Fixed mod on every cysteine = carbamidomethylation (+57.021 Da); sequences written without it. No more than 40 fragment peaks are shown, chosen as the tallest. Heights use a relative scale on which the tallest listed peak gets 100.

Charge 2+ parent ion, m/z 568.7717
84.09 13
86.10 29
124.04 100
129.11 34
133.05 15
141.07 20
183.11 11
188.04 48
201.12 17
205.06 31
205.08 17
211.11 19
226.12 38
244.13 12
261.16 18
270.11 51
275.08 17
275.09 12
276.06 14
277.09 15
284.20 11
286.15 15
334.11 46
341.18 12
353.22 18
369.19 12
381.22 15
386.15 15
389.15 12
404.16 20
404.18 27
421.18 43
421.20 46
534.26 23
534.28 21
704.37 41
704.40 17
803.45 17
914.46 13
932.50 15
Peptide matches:
* GM[+15.9949]EVGLICNK (confidence 0.99)
Formula: C46H81N13O16S2
Precursor mass error: -6.8 ppm
Share of listed intensity explained: 40%
Cleavages seen: 6 of 9
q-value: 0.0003
Measured neutral mass: 1135.529 Da
Fragment assignments: 86.10 is imm(L/I), 141.07 is b2-64, 205.06 is b2, 244.13 is y2-17, 261.16 is y2, 270.11 is b3-64, 284.20 is GLI internal, 334.11 is b3, 404.16 is y3-17, 421.18 is y3, 534.28 is y4, 704.37 is y6, 803.45 is y7, 914.46 is y8-18, 932.50 is y8

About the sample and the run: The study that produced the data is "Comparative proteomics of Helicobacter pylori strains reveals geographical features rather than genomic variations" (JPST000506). Sample details: organism: Helicobacter pylori. Digest: trypsin.